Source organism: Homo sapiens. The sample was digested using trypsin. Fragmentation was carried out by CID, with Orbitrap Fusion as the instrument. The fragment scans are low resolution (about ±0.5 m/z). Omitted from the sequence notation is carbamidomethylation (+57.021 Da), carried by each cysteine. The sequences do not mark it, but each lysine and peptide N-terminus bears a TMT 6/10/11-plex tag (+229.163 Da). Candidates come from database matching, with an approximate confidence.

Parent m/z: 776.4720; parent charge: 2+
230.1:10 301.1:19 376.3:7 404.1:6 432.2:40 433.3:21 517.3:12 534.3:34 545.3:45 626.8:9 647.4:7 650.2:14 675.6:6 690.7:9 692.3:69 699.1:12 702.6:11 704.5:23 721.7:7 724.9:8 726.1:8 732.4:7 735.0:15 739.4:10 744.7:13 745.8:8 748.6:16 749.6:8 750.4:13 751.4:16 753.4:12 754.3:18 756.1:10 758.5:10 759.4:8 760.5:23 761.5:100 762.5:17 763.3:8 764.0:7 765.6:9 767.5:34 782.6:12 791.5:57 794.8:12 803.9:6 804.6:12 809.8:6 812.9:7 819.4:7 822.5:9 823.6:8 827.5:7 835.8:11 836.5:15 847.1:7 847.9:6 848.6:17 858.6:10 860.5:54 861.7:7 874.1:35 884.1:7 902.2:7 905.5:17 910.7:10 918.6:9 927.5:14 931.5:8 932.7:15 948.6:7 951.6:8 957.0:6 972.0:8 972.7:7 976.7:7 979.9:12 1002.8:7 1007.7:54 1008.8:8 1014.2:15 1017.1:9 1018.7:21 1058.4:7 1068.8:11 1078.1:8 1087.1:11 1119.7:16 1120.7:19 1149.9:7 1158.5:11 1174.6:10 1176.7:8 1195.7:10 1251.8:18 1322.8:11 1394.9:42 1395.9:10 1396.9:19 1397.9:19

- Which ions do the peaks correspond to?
  301.1: b1, 376.3: y1, 404.1: a2, 432.2: b2, 517.3: a3 or y3-NH3, 534.3: y3, 545.3: b3, 647.4: y4, 692.3: b4, 704.5: y5, 761.5: y6, 762.5: y6 13C, 767.5: precursor-H2O++, 791.5: b5, 848.6: b6, 860.5: y7, 861.7: y7 13C, 905.5: b7, 1007.7: y8, 1008.8: y8 13C, 1018.7: b8, 1119.7: b9, 1120.7: y9, 1158.5: b10-H2O, 1176.7: b10, 1251.8: y10

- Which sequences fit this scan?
  AMLFVGGLTGK, probability 99%

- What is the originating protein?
  Laminin subunit alpha-2 (LAMA2, P24043), residues 2277 to 2287.

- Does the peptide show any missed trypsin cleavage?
  No missed cleavages.

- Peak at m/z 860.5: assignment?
  m/z 860.5 is assigned as y7, that is, the last 7 residues (VGGLTGK), charge 1+.

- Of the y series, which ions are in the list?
  y1, y3, y4, y5, y6, y7, y8, y9 and y10.